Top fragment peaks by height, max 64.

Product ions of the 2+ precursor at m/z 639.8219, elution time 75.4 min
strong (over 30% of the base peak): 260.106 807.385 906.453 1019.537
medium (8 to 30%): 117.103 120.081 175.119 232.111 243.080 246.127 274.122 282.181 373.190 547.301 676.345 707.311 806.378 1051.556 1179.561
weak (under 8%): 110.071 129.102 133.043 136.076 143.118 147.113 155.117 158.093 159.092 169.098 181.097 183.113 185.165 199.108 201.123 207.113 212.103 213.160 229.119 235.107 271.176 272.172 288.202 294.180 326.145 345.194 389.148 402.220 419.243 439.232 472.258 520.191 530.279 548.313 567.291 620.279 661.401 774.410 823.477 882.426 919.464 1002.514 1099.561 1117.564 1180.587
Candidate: VC[+57.0215]IVMEQMLR
Chance of being right: 0.99
PTMs: carbamidomethylation on C2
Molecular formula: C53H95N15O15S3
Monoisotopic mass: 1277.6294 Da
Precursor error: -0.1 ppm
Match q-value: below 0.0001
Organism: Solanum lycopersicum
Precursor neutral mass: 1277.629 Da
Order taken from the database: none
Fragment annotation: 175.12 -> y1, 288.20 -> y2, 419.24 -> y3, 547.30 -> y4, 676.35 -> y5, 807.39 -> y6, 906.45 -> y7, 1019.54 -> y8, 1179.56 -> y9, 260.11 -> b2, 373.19 -> b3, 472.26 -> b4, 158.09 -> y1-NH3, 271.18 -> y2-NH3, 402.22 -> y3-NH3, 530.28 -> y4-NH3, 1002.51 -> y8-NH3, 232.11 -> a2, 345.19 -> a3, 185.17 -> int(IV-CO), 213.16 -> int(IV), 246.13 -> int(C[+57.0215]I-CO), 274.12 -> int(C[+57.0215]I), 389.15 -> int(MEQ), 520.19 -> int(MEQM), 133.04 -> imm(C(cam))

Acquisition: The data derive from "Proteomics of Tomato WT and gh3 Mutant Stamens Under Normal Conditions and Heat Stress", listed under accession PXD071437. The sample originates from Solanum lycopersicum. Conditions of this sample: strain: Micro-Tom; material: stamens from 10 mm floral buds. The digesting enzyme was trypsin. Instrument for these spectra: Q Exactive.